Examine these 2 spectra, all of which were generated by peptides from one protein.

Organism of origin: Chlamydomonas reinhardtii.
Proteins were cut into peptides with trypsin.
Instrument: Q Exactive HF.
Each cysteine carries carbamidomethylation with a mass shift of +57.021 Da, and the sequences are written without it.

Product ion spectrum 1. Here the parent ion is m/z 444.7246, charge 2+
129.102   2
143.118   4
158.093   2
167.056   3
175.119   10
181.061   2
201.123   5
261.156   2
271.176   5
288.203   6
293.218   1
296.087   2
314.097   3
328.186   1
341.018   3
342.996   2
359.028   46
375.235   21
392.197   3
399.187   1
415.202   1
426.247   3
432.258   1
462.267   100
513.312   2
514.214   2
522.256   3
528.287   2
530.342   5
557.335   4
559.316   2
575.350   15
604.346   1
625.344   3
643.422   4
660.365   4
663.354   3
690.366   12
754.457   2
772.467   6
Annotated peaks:
- 175.119: y1
- 288.203: y2
- 375.235: y3
- 462.267: y4
- 575.350: y5
- 314.097: b3
- 514.214: b5
- 158.093: y1-NH3
- 271.176: y2-NH3
- 557.335: y5-H2O
- 181.061: b2-H2O
- 296.087: b3-H2O
- 201.123: internal-LS
Top candidate: (-17.03)-QSDLSSLR, probability 0.99

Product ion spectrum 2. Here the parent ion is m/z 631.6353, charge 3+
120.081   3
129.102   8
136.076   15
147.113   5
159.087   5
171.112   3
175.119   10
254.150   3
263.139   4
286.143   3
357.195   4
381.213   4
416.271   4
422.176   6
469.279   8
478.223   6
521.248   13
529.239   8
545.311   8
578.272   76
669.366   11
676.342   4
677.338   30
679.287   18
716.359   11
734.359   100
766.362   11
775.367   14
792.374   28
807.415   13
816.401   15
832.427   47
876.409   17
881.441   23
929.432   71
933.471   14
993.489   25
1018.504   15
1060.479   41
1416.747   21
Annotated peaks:
- 175.119: y1
- 422.176: y3
- 521.248: y4
- 578.272: y5
- 677.338: y6
- 734.359: y7
- 766.362: b8
- 929.432: b9
- 1060.479: b10
- 716.359: y7-H2O
- 816.401: y8-NH3
- 129.102: a2
- 136.076: imm. Y
Top candidate: GVVHCVGGYMVGVGVSCR, probability 0.99

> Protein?
Acetyl-coenzyme A synthetase (CHLRE_07g353450v5, A8JFR9).

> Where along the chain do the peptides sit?
GVVHCVGGYMVGVGVSCR (290-307), QSDLSSLR (391-398).

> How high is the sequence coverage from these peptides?
They account for 26 of the protein's 667 residues (4%).